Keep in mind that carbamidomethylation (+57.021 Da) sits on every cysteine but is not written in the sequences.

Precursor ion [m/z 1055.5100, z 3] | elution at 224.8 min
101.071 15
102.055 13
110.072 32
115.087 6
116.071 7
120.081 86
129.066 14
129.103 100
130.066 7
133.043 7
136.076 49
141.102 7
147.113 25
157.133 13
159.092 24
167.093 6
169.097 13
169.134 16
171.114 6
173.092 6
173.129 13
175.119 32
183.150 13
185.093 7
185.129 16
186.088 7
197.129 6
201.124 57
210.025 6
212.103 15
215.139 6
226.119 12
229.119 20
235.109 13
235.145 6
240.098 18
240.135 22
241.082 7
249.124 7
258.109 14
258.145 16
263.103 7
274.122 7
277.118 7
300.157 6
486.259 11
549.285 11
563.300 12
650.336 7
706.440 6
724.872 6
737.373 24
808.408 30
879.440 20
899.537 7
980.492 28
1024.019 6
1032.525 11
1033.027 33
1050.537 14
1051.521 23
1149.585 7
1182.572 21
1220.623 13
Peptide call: DIKEKLCYVALDFEQEMATAASSSSLEK via the M+1 peak
Confidence in the match: 85%
Other possibilities: -
PTMs: only the fixed ones | Share of listed intensity explained: 69% | Bonds covered: 15 of 27 | Neutral mass: 3163.508 Da (M+1 peak) | Order not shown by the fragments: D1-I2, K3-E4, K5-Y8, L11-D12, F13-E16, S24-E27
Fragment annotation:
101.071 15 imm(Q)
102.055 13 imm(E)
110.072 32 ?
115.087 6 ?
116.071 7 ?
120.081 86 imm(F)
129.066 14 ?
129.103 100 y1-H2O
130.066 7 y2-NH3^2
133.043 7 imm(C(cam))
136.076 49 imm(Y)
141.102 7 ?
147.113 25 y1
157.133 13 internal AL-CO
159.092 24 ?
167.093 6 ?
169.097 13 ?
169.134 16 ?
171.114 6 internal VA
173.092 6 internal AT
173.129 13 ?
175.119 32 ?
183.150 13 ?
185.093 7 ?
185.129 16 internal AL
186.088 7 ?
197.129 6 ?
201.124 57 a2
210.025 6 ?
212.103 15 ?
215.139 6 ?
226.119 12 ?
229.119 20 b2
235.109 13 internal DF-CO
235.145 6 ?
240.098 18 internal EQ-H2O
240.135 22 ?
241.082 7 ?
249.124 7 internal FE-CO
258.109 14 internal EQ
258.145 16 y2-H2O
263.103 7 internal DF
274.122 7 internal LC
277.118 7 internal FE
300.157 6 internal ALD
486.259 11 b4
549.285 11 ?
563.300 12 y5
650.336 7 y6
706.440 6 ?
724.872 6 b12^2
737.373 24 y7
808.408 30 y8
879.440 20 y9
899.537 7 ?
980.492 28 y10
1024.019 6 ?
1032.525 11 b8-H2O
1033.027 33 ?
1050.537 14 b8
1051.521 23 y11
1149.585 7 b9
1182.572 21 y12
1220.623 13 b10

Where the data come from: Sample source (organism): Homo sapiens. Conditions of this sample: material: peripheral blood mononuclear cells; treatment: inflammatory stimulation plus dexamethasone; extract: cytoplasmic proteins. Proteins were cut into peptides with trypsin. Dissociation method: HCD.